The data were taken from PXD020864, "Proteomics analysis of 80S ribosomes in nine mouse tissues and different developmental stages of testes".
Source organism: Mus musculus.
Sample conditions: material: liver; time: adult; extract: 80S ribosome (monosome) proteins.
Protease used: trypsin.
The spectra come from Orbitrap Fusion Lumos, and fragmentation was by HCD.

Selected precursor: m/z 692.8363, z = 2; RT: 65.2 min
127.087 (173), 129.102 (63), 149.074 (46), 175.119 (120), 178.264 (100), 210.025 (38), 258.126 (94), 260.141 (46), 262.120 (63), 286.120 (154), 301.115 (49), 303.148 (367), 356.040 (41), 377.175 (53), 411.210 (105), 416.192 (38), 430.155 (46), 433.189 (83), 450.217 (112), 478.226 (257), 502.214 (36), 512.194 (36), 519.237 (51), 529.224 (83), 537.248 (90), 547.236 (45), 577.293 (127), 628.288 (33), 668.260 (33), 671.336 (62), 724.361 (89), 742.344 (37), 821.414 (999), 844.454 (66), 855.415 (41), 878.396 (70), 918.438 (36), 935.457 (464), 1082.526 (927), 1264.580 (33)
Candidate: MK[Carbamyl]FNPFVTSDR
Match probability: 75%
Competing matches: [Carbamyl]-MKFNPFVTSDR [15%]
Protein match: Large ribosomal subunit protein uL24 (Rpl26, P61255); Protein positions: 1-11; Taxon: Mus musculus; Precursor neutral mass: 1383.658 Da
Interpreted peaks (first sequence): 175.119 [y(1)] | 262.120 [internal FN] | 286.120 [b(2)-NH3] | 303.148 [b(2)] | 377.175 [y(3)] | 411.210 [y(7)²⁺] | 433.189 [b(3)-NH3] | 450.217 [b(3)] | 478.226 [y(4)] | 547.236 [b(4)-NH3] | 577.293 [y(5)] | 724.361 [y(6)] | 821.414 [y(7)] | 918.438 [y(8)-NH3] | 935.457 [y(8)] | 1082.526 [y(9)]